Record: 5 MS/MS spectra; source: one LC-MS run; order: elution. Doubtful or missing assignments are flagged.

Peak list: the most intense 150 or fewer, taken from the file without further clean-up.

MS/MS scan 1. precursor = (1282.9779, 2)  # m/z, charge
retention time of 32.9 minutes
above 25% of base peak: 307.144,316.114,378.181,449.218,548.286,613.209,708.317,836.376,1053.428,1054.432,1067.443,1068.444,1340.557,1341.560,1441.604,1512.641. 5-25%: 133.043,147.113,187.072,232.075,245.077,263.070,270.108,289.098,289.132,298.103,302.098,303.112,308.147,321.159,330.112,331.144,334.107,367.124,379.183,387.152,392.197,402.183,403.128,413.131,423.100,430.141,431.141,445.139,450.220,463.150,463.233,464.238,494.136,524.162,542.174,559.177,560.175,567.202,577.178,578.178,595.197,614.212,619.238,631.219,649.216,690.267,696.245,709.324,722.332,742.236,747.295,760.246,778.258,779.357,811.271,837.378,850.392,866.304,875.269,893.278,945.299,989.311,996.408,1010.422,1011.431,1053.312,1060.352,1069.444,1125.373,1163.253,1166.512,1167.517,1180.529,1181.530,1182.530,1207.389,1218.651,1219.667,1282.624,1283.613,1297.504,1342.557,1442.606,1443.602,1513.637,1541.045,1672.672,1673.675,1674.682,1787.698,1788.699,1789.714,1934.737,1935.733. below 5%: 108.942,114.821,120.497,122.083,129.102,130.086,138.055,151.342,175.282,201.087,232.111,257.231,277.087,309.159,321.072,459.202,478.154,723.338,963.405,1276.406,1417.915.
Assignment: EDADEAM[Oxidation]DC[Carbamidomethyl]ATC[Carbamidomethyl]IGC[Propionamide]GAC[Carbamidomethyl]VAAC[Carbamidomethyl]K, probability 90%
Annotated peaks: 129.10 is y1-H2O | 130.09 is y1-NH3 | 133.04 is Imm-C(cam) | 147.11 is y1 | 187.07 is internal DA | 201.09 is internal EA | 232.08 is internal C[Carbamidomethyl]A | 245.08 is b2 | 263.07 is internal M[Oxidation]D | 289.10 is internal GC[Propionamide]G | 289.13 is y2-H2O | 298.10 is b3-H2O | 302.10 is internal DAD | 303.11 is internal C[Propionamide]GA | 307.14 is y2 | 308.15 is y2 isotope | 316.11 is b3 | 331.14 is internal C[Carbamidomethyl]IG | 334.11 is internal AM[Oxidation]D | 378.18 is y3 | 379.18 is y3 isotope | 387.15 is internal ADEA | 402.18 is internal IGC[Propionamide]G | 413.13 is b4-H2O | 423.10 is internal M[Oxidation]DC[Carbamidomethyl] | 431.14 is b4 | 449.22 is y4 | 450.22 is y4 isotope | 463.15 is internal DEAM[Oxidation] | 494.14 is internal AM[Oxidation]DC[Carbamidomethyl] | 542.17 is b5-H2O | 548.29 is y5 | 613.21 is b6-H2O | 614.21 is b6-H2O isotope | 631.22 is b6 | 708.32 is y6 | 709.32 is y6 isotope | 760.25 is b7-H2O | 778.26 is b7 | 779.36 is y7 | 836.38 is y8 | 837.38 is y8 isotope | 875.27 is b8-H2O | 893.28 is b8 | 989.31 is b9-CH4SO | 1010.42 is y9 | 1011.43 is y9 isotope | 1053.31 is b9 | 1060.35 is b10-CH4SO | 1067.44 is y10 | 1068.44 is y10 isotope | 1069.44 is y10 2nd isotope | 1180.53 is y11 | 1181.53 is y11 isotope | 1182.53 is y11 2nd isotope | 1207.39 is b11-H2O | 1340.56 is y12 | 1341.56 is y12 isotope | 1342.56 is y12 2nd isotope | 1441.60 is y13 | 1442.61 is y13 isotope | 1443.60 is y13 2nd isotope | 1512.64 is y14 | 1513.64 is y14 isotope | 1672.67 is y15 | 1673.68 is y15 isotope | 1674.68 is y15 2nd isotope | 1787.70 is y16 | 1788.70 is y16 isotope | 1789.71 is y16 2nd isotope | 1934.74 is y17 | 1935.73 is y17 isotope

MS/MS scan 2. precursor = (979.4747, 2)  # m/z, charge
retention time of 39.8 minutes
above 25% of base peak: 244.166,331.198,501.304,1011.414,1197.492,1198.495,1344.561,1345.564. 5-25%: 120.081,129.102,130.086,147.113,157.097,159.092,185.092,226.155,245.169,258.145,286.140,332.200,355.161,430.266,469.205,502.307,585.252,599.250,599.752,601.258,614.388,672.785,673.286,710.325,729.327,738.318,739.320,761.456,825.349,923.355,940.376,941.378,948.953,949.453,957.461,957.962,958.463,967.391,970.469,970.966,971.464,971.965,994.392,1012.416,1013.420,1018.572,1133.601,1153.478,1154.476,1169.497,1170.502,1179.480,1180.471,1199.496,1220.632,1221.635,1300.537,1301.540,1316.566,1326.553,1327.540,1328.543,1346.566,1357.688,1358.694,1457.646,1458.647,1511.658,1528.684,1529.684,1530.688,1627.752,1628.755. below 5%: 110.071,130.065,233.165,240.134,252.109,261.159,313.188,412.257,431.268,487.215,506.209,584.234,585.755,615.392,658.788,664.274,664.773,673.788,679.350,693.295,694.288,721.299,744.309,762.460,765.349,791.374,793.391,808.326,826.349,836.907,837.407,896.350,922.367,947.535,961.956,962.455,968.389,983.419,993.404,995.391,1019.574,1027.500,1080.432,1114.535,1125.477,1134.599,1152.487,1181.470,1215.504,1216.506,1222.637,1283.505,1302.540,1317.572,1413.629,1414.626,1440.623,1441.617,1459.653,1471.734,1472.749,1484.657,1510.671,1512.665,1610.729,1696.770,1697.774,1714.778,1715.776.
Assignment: unidentified

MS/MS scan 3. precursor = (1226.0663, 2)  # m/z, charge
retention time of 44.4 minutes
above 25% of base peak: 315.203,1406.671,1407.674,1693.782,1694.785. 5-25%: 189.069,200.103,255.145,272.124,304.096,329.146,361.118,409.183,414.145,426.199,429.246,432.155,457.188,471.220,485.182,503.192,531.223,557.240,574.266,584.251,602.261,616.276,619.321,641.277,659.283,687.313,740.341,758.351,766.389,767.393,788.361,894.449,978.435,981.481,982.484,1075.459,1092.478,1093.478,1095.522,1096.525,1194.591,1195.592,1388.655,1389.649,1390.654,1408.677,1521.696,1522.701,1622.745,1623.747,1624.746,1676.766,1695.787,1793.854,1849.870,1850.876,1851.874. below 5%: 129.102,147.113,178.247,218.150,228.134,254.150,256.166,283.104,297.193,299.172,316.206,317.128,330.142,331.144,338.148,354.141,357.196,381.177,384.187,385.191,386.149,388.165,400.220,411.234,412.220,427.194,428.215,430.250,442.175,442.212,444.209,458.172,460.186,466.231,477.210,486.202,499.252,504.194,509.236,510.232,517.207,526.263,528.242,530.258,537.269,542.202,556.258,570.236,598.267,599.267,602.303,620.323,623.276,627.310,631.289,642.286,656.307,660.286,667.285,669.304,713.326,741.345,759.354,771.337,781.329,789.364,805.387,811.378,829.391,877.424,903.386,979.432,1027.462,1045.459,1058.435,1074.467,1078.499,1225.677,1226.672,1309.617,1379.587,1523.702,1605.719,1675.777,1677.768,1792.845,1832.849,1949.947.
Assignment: AAGMGDVGVATDPDVNSQFW[Trp->Kynurenin]NPAK, probability 90%
Annotated peaks: 129.10 is y1-H2O | 147.11 is y1 | 189.07 is internal GM | 200.10 is b3 | 218.15 is y2 | 228.13 is internal GVA | 256.17 is internal VGV | 272.12 is internal GDV | 297.19 is y3-H2O | 304.10 is internal MGD | 315.20 is y3 | 316.21 is y3 isotope | 317.13 is internal AGMG | 329.15 is internal DVN | 330.14 is internal NSQ | 331.14 is b4 | 338.15 is internal FW[Trp->Kynurenin] | 361.12 is internal GMGD | 388.17 is b5 | 411.23 is y4-H2O | 412.22 is y4-NH3 | 426.20 is internal PDVN | 429.25 is y4 | 430.25 is y4 isotope | 477.21 is internal NSQF | 485.18 is b6-H2O | 503.19 is b6 | 504.19 is b6 isotope | 574.27 is a7 | 584.25 is b7-H2O | 602.26 is b7 | 619.32 is y5 | 620.32 is y5 isotope | 631.29 is a8 | 641.28 is b8-H2O | 642.29 is b8-H2O isotope | 659.28 is b8 | 660.29 is b8 isotope | 740.34 is b9-H2O | 741.35 is b9-H2O isotope | 758.35 is b9 | 759.35 is b9 isotope | 766.39 is y6 | 767.39 is y6 isotope | 811.38 is b10-H2O | 829.39 is b10 | 877.42 is y7-NH3 | 894.45 is y7 | 981.48 is y8 | 982.48 is y8 isotope | 1045.46 is b12 | 1078.50 is y9-NH3 | 1095.52 is y9 | 1096.53 is y9 isotope | 1194.59 is y10 | 1195.59 is y10 isotope | 1309.62 is y11 | 1388.66 is y12-H2O | 1389.65 is y12-NH3 | 1390.65 is y12-NH3 isotope | 1406.67 is y12 | 1407.67 is y12 isotope | 1408.68 is y12 2nd isotope | 1521.70 is y13 | 1522.70 is y13 isotope | 1523.70 is y13 2nd isotope | 1605.72 is y14-NH3 | 1622.75 is y14 | 1623.75 is y14 isotope | 1624.75 is y14 2nd isotope | 1675.78 is y15-H2O | 1676.77 is y15-NH3 | 1677.77 is y15-NH3 isotope | 1693.78 is y15 | 1694.79 is y15 isotope | 1695.79 is y15 2nd isotope | 1792.85 is y16 | 1793.85 is y16 isotope | 1849.87 is y17 | 1850.88 is y17 isotope | 1851.87 is y17 2nd isotope

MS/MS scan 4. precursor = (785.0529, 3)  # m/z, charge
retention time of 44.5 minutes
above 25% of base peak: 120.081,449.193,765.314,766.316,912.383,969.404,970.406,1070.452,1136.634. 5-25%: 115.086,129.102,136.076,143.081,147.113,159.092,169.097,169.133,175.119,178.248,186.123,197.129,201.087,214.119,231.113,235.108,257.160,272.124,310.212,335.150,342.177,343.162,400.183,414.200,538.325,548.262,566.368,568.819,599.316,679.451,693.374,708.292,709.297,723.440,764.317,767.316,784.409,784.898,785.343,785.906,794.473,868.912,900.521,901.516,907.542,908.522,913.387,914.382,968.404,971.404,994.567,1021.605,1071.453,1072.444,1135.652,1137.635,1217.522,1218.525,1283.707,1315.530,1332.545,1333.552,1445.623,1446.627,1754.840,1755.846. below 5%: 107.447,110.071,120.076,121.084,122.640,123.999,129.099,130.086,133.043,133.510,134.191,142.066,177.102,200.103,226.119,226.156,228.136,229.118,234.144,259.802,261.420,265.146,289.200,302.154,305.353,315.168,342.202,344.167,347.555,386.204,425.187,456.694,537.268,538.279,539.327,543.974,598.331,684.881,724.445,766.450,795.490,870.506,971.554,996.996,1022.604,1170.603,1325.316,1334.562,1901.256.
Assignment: AAAQ[Deamidated]AGKPVLLDFTGFGC[Carbamidomethyl]VNC[Carbamidomethyl]R, probability 95%
Annotated peaks: 115.09 is a2 | 120.08 is Imm-F | 121.08 is Imm-F isotope | 133.04 is Imm-C(cam) | 143.08 is b2 | 169.13 is internal PV-CO | 175.12 is y1 | 186.12 is a3 | 197.13 is internal PV | 201.09 is internal AQ[Deamidated] | 214.12 is b3 | 226.16 is internal KP | 229.12 is internal LD | 257.16 is internal AGK | 272.12 is internal AAQ[Deamidated] | 310.21 is internal PVL | 315.17 is a4 | 335.15 is y2 | 342.20 is internal LLD | 343.16 is b4 | 344.17 is b4 isotope | 386.20 is a5 | 414.20 is b5 | 449.19 is y3 | 456.69 is y7 2+ | 538.33 is internal PVLLD | 539.33 is internal PVLLD isotope | 548.26 is y4 | 568.82 is b12 2+ | 599.32 is b7 | 708.29 is y5 | 709.30 is y5 isotope | 765.31 is y6 | 766.32 is y6 isotope | 767.32 is y6 2nd isotope | 868.91 is y15-H2O 2+ | 908.52 is b10 | 912.38 is y7 | 913.39 is y7 isotope | 969.40 is y8 | 970.41 is y8 isotope | 971.40 is y8 2nd isotope | 997.00 is y18-H2O 2+ | 1021.61 is b11 | 1022.60 is b11 isotope | 1070.45 is y9 | 1071.45 is y9 isotope | 1136.63 is b12 | 1137.64 is b12 isotope | 1217.52 is y10 | 1218.53 is y10 isotope | 1283.71 is b13 | 1315.53 is y11-NH3 | 1332.55 is y11 | 1333.55 is y11 isotope | 1334.56 is y11 2nd isotope | 1445.62 is y12 | 1446.63 is y12 isotope | 1754.84 is y15 | 1755.85 is y15 isotope

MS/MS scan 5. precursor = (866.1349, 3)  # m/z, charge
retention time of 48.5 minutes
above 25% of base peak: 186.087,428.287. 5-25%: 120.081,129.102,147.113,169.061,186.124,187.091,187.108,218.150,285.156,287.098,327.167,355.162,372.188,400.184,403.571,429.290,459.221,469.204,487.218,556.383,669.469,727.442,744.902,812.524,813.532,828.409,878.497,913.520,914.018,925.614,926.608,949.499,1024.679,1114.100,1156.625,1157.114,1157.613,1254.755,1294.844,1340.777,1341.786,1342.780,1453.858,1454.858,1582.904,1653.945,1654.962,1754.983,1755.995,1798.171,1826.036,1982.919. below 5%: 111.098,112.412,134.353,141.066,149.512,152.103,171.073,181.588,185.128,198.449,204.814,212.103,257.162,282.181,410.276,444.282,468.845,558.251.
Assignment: no peptide assigned

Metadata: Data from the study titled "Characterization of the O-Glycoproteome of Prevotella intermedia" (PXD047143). Species of origin: Prevotella intermedia ATCC 25611 = DSM 20706. Proteins were proteolysed with trypsin. Instrument for these spectra: Orbitrap Fusion Lumos.